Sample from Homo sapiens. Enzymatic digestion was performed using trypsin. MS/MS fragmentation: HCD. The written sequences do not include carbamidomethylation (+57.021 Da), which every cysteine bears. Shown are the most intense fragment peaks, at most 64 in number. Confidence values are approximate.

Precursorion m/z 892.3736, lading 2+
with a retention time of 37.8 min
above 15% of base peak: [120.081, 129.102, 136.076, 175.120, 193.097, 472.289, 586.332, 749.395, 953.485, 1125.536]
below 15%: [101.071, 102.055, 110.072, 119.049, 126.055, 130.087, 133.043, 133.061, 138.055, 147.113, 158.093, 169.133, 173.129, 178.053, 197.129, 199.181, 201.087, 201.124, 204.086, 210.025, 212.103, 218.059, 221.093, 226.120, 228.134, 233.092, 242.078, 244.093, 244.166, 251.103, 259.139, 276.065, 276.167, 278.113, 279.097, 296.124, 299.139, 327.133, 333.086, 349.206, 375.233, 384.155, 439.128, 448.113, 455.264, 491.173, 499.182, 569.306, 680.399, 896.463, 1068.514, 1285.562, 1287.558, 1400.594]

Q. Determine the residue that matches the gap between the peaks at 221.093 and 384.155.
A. Gap of 163.062 observed, consistent with residue mass 163.063 for tyrosine (Y).

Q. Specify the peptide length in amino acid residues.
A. 15 residues long.

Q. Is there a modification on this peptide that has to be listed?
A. No.

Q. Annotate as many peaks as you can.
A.
175.120	y(1) +R
276.167	y(2) +T
375.233	y(3) +V
472.289	y(4) +P
586.332	y(5) +N
749.395	y(6) +Y
896.463	y(7) +F
953.485	y(8) +G
1068.514	y(9) +D
1125.536	y(10) +G
1285.562	y(11) +C
1400.594	y(12) +D
221.093	b(2) +GY
384.155	b(3) +Y
499.182	b(4) +D
158.093	y(1)-NH3
259.139	y(2)-NH3
455.264	y(4)-NH3
569.306	y(5)-NH3
193.097	a(2)
169.133	PV-CO internal
173.129	VT-CO internal
197.129	PV internal
201.124	VT internal
212.103	NP internal
218.059	CG internal
251.103	YD-CO internal
276.065	DC internal
278.113	YN internal
279.097	YD internal
299.139	YY-CO internal
327.133	YY internal
333.086	DCG internal
439.128	YDC internal
448.113	DCGD internal
120.081	imm(F)
133.043	imm(C(cam))
136.076	imm(Y)

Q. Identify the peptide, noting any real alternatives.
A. GYYDCGDGFYNPVTR
How sure: almost certain, 99%
Other candidates: none

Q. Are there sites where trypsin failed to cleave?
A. No missed sites.

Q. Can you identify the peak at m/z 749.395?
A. m/z 749.395, ion y(6), the last 6 residues (YNPVTR), charge 1+.

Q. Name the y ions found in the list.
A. y1, y2, y3, y4, y5, y6, y7, y8, y9, y10, y11 and y12.

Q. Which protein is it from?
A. MORN repeat-containing protein 5 (MORN5, Q5VZ52), residues 119 to 133.